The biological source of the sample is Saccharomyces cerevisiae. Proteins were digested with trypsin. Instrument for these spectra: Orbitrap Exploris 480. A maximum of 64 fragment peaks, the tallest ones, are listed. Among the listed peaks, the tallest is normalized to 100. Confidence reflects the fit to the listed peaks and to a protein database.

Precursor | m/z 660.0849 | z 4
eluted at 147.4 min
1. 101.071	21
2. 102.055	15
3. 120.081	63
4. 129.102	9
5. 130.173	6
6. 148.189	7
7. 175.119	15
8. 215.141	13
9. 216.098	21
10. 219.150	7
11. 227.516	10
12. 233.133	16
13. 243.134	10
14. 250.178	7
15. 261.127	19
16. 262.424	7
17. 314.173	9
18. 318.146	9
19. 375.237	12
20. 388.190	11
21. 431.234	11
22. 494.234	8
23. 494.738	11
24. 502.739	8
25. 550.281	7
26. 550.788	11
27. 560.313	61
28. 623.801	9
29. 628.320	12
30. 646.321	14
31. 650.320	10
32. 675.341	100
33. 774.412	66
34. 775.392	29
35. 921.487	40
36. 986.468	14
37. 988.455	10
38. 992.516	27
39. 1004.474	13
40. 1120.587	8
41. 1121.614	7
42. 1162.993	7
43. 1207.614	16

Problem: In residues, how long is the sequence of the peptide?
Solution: It has 24 residues.

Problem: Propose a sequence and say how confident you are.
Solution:
- M[Oxidation]LGLSQEQTIEALSQAFVDGQSLR 0.99

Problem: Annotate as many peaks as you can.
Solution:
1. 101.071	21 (Imm-Q)
2. 102.055	15 (Imm-E)
3. 120.081	63 (Imm-F)
4. 129.102	9 (unassigned)
5. 130.173	6 (unassigned)
6. 148.189	7 (unassigned)
7. 175.119	15 (y1)
8. 215.141	13 (int. TI)
9. 216.098	21 (int. SQ)
10. 219.150	7 (unassigned)
11. 227.516	10 (unassigned)
12. 233.133	16 (a2)
13. 243.134	10 (int. IE)
14. 250.178	7 (unassigned)
15. 261.127	19 (b2)
16. 262.424	7 (unassigned)
17. 314.173	9 (int. IEA)
18. 318.146	9 (b3)
19. 375.237	12 (y3)
20. 388.190	11 (unassigned)
21. 431.234	11 (b4)
22. 494.234	8 (unassigned)
23. 494.738	11 (unassigned)
24. 502.739	8 (unassigned)
25. 550.281	7 (unassigned)
26. 550.788	11 (unassigned)
27. 560.313	61 (y5)
28. 623.801	9 (unassigned)
29. 628.320	12 (b6-18)
30. 646.321	14 (b6)
31. 650.320	10 (unassigned)
32. 675.341	100 (y6)
33. 774.412	66 (y7)
34. 775.392	29 (unassigned)
35. 921.487	40 (y8)
36. 986.468	14 (b9-18)
37. 988.455	10 (unassigned)
38. 992.516	27 (y9)
39. 1004.474	13 (b9)
40. 1120.587	8 (y10)
41. 1121.614	7 (unassigned)
42. 1162.993	7 (unassigned)
43. 1207.614	16 (y11)

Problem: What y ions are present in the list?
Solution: y1, y3, y5, y6, y7, y8, y9, y10 and y11.